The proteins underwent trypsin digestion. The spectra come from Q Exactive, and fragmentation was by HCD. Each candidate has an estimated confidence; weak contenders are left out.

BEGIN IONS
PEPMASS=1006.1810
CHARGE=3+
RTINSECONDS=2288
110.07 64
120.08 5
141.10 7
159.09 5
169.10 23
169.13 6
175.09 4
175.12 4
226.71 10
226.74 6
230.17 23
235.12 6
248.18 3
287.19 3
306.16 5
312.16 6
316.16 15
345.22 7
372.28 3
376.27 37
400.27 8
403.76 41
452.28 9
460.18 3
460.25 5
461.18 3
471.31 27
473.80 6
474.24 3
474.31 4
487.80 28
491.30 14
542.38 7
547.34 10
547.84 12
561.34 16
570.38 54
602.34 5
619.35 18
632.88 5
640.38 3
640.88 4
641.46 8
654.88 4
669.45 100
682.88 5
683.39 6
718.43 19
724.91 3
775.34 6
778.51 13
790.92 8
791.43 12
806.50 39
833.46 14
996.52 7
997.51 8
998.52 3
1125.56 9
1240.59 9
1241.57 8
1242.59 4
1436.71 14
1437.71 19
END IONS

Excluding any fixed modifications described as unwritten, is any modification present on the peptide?
Yes, the peptide carries a TMT 6/10/11-plex tag on the N-terminus and a TMT 6/10/11-plex tag on K23.

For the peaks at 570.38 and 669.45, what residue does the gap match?
The observed gap, 99.07, agrees with the residue mass of valine (V), 99.07.

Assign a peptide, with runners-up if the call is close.
[+229.1629]-GIAVVHPAFWGTDPVDEYDVQDK[+229.1629] - very strong

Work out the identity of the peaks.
{"669.45": "b5", "110.07": "imm H", "570.38": "b4", "403.76": "b6^2", "806.50": "b6", "376.27": "y1", "487.80": "b8^2", "471.31": "b3", "169.10": "int(PA)", "230.17": "intact tag", "718.43": "y4", "1437.71": "y10 M+1", "619.35": "y3", "561.34": "b9^2", "316.16": "int(PAF)", "1436.71": "y10", "833.46": "y5", "491.30": "y2", "778.51": "a6", "791.43": "b13^2 M+1", "452.28": "b7^2", "1125.56": "y7", "1240.59": "y8", "997.51": "y6 M+1", "1241.57": "y8 M+1", "400.27": "b2", "790.92": "b13^2", "141.10": "int(PA-28)", "996.52": "y6", "542.38": "a4", "312.16": "int(DPV)", "683.39": "b11^2 M+1", "235.12": "int(HP)", "120.08": "imm F", "602.34": "y3-17", "159.09": "imm W", "682.88": "b11^2", "306.16": "int(HPA)", "1242.59": "y8 M+2", "998.52": "y6 M+2", "372.28": "a2", "287.19": "b1", "460.18": "int(WGTD)"}

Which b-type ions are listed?
b1, b2, b3, b4, b5, b6, b7, b8, b9, b11 and b13.

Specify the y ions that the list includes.
y1, y2, y3, y4, y5, y6, y7, y8 and y10.